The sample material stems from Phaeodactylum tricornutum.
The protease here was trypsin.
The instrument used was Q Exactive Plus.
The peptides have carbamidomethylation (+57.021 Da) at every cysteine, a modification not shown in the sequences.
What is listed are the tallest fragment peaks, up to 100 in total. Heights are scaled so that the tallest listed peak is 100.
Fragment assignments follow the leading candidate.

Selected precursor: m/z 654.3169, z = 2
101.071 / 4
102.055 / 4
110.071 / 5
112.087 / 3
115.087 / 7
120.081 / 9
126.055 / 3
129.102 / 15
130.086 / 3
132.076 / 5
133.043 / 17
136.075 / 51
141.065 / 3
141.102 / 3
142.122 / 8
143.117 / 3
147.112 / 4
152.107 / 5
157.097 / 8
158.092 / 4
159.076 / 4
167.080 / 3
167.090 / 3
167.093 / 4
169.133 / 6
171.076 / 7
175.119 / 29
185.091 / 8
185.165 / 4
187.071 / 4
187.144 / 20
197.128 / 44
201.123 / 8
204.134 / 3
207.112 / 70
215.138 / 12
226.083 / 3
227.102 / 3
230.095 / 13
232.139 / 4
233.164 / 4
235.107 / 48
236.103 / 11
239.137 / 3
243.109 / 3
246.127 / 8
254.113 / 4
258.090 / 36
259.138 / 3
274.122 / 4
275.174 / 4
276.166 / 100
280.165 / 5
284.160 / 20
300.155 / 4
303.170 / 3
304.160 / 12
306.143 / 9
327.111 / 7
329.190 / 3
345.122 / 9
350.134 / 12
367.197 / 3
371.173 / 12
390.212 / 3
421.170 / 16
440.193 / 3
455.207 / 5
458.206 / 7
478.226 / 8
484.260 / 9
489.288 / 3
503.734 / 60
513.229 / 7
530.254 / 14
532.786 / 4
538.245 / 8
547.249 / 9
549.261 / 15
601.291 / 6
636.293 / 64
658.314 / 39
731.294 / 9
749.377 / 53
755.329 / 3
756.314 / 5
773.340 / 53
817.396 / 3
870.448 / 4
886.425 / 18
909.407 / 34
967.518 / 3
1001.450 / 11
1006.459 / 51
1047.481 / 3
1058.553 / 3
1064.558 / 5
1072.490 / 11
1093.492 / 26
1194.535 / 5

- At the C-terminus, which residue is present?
  Arginine (R)

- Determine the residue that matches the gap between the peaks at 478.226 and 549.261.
  It works out to 71.035, which fits alanine (A) (residue mass 71.037).

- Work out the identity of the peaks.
  y1 +R = 175.119; y2 +T = 276.166; y4 +SD = 478.226; y5 +A = 549.261; y6 +S = 636.293; y7 +L = 749.377; y8 +C = 909.407; y8^2 = 455.207; y9 +P = 1006.459; y9^2 = 503.734; y10 +S = 1093.492; y10^2 = 547.249; y11 +T = 1194.535; b2 +LT = 215.138; y1-NH3 = 158.092; y2-NH3 = 259.138; y10-H2O^2 = 538.245; b2-H2O = 197.128; b3-H2O = 284.160; a2 = 187.144; int(SA-H2O) = 141.065; int(SP-CO) = 157.097; int(SA) = 159.076; int(SP-H2O) = 167.080; int(SP) = 185.091; int(LS) = 201.123; int(PC-CO) = 230.095; int(CL-CO) = 246.127; int(PC) = 258.090; int(CL) = 274.122; int(SPC-H2O) = 327.111; int(SPC) = 345.122; int(PCL) = 371.173; int(SPCL) = 458.206; imm(R-NH3) = 112.087; imm(C(cam)) = 133.043

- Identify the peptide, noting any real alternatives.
  LTSPCLSASDTR - 99%

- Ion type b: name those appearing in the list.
  b2.

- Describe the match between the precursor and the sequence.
  The computed m/z is 654.3166; the error is therefore +0.4 ppm.

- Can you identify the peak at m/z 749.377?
  The ion y7 accounts for m/z 749.377: the last 7 residues (LSASDTR), charge 1+.

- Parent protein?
  Uncharacterized protein (PTTT1_LOCUS16480, A0A8J9X5H4), residues 31 to 42.